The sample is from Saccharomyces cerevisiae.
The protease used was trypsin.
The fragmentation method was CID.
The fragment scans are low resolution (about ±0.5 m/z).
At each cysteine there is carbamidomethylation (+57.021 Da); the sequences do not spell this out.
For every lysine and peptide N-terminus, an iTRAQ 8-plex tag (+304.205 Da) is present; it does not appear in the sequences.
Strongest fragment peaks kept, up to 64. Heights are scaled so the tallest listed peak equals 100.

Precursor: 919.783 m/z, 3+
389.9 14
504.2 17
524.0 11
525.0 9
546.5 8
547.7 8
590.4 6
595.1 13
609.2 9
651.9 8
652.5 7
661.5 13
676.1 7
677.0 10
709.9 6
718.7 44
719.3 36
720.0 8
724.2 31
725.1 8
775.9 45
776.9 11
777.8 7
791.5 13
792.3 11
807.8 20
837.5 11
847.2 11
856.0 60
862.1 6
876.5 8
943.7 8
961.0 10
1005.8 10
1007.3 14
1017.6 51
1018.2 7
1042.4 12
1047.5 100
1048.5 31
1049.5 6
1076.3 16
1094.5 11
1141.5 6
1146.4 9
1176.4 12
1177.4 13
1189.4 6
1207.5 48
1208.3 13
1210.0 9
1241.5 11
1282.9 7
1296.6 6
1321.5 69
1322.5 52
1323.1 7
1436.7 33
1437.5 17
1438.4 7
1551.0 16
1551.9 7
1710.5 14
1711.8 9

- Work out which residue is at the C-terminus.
  Arginine, i.e. R.

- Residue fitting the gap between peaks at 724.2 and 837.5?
  Spacing 113.3 -> leucine or isoleucine (L/I), residue mass 113.1.

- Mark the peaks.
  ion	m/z
y4	609.2
y5 +D	724.2
y6 +I	837.5
y8 +PL	1047.5
y9 +E	1176.4
y11 +PY	1436.7
y11²⁺	718.7
y12²⁺ +N	775.9
b6	1007.3
b6²⁺	504.2
b7 +S	1094.5
b7²⁺	547.7
b8 +I	1207.5
b9 +N	1321.5
b11²⁺ +PY	791.5
b12²⁺ +E	856.0
b14²⁺ +PL	961.0
b15²⁺ +I	1017.6
b18²⁺ +DWF	1241.5
y10-H2O²⁺ or b9²⁺	661.5
y5 isotope	725.1
y8 isotope	1048.5
b9 isotope	1322.5
y11 isotope	1437.5

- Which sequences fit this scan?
  NEQTDDSINPYEPLIDWFTR 0.99

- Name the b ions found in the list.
  b6, b7, b8, b9, b11, b12, b14, b15 and b18.

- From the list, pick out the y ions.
  y4, y5, y6, y8, y9, y11 and y12.

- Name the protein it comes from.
  Ribosome biogenesis protein ERB1 (ERB1, Q04660), residues 230 to 249.